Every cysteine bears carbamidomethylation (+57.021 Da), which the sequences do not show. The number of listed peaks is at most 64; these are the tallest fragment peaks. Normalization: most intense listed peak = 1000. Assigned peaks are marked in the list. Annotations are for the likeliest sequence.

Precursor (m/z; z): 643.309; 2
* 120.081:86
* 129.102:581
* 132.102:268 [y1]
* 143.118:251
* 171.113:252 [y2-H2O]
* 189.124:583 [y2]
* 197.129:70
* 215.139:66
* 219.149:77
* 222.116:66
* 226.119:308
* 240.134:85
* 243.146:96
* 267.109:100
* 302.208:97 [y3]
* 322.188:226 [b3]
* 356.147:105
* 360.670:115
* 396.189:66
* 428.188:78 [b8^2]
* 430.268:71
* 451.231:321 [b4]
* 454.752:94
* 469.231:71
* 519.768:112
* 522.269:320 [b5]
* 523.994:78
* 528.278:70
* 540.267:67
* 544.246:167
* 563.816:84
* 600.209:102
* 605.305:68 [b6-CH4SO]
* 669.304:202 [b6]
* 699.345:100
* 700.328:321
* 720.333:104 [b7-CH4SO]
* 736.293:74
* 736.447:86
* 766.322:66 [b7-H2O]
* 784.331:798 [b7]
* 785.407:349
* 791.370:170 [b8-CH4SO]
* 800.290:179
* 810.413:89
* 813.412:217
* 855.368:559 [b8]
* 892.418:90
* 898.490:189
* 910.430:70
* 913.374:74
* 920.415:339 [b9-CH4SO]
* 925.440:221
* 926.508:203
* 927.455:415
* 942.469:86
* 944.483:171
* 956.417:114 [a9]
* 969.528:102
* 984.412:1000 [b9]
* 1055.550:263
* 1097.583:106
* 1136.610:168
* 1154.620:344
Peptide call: AIHEAM(+15.99)DAEIGL
Confidence: confident
PTMs: oxidation on M6
Elemental formula: C54H88N14O20S
Theoretical neutral mass: 1284.6020 Da
Explained intensity: 45%
Cleavages seen: 9 of 11
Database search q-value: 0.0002
Organism: Caenorhabditis elegans
Measured neutral mass: 1284.603 Da
Specificity: one end was not made by the enzyme

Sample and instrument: In terms of species, the sample is from Caenorhabditis elegans. Sample details: strain: syp-4::ha(ie29); gfp::cosa-1(meIs8); genotype: HA-tagged SYP-4, GFP-tagged COSA-1; material: meiotic nuclei from germline; time: young adult (48 hours after L1); medium: peptone-enriched nematode growth medium with E. coli OP50; treatment: bait: anti-HA antibody (SYP-4::HA); extract: anti-HA immunoprecipitation, in-gel digestion. Peptides were generated by digestion with chymotrypsin.